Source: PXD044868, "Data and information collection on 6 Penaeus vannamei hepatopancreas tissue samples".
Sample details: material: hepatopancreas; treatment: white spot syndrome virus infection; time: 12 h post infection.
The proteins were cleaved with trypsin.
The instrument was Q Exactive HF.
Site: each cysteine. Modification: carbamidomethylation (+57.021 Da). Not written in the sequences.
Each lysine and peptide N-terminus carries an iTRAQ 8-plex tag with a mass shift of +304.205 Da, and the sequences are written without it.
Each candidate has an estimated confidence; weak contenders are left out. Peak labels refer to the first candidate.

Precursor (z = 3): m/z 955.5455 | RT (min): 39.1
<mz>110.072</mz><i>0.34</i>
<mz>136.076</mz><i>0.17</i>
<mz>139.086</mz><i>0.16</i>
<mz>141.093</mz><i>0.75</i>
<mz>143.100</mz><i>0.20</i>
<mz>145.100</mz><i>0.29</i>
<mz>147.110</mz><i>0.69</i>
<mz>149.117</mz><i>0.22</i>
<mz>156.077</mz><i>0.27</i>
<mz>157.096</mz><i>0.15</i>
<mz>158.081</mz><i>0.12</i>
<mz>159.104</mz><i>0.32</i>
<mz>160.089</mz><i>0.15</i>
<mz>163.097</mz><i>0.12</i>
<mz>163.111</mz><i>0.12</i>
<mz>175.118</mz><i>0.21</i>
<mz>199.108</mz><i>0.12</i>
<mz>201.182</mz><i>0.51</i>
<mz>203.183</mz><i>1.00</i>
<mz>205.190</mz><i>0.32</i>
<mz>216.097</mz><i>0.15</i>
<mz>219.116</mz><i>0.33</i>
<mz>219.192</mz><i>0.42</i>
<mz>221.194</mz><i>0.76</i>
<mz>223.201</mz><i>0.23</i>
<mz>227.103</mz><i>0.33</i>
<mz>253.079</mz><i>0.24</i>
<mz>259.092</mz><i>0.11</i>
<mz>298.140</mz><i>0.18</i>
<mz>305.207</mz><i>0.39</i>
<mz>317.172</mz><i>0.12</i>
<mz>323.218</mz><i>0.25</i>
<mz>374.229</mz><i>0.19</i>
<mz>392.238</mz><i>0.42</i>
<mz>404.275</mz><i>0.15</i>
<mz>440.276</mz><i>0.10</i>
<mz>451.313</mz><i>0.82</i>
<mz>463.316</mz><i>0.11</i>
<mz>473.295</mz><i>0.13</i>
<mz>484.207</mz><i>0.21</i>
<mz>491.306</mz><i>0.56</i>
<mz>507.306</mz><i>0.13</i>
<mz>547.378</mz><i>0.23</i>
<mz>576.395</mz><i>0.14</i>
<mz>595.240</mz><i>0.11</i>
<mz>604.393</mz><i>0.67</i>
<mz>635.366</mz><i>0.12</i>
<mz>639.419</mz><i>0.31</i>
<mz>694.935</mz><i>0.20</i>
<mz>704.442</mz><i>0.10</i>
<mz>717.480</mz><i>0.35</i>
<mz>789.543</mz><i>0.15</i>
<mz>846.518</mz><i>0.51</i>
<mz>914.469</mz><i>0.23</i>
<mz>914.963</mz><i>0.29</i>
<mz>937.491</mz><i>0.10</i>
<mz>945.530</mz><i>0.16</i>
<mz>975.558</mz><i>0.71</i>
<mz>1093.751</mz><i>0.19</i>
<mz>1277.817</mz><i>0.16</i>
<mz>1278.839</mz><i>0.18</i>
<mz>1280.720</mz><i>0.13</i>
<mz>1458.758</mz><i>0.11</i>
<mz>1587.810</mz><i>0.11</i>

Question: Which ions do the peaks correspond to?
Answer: y1 451.313 | y4 1093.751 | y4(2+) 547.378 | y6 1277.817 | y6(2+) 639.419 | y12(2+) 945.530 | b1 392.238 | b2 491.306 | b3 604.393 | b4 717.480 | b5 846.518 | b6 975.558 | b11 1458.758 | b12 1587.810 | y7-18(2+) 694.935 | b2-18 473.295 | a2 463.316 | a3 576.395 | internal PEA 298.140

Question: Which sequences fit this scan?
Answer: SVILEEPEAADEPSPLKK 0.99

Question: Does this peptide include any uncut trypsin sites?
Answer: Yes, 1; the enzyme did not cut after K17.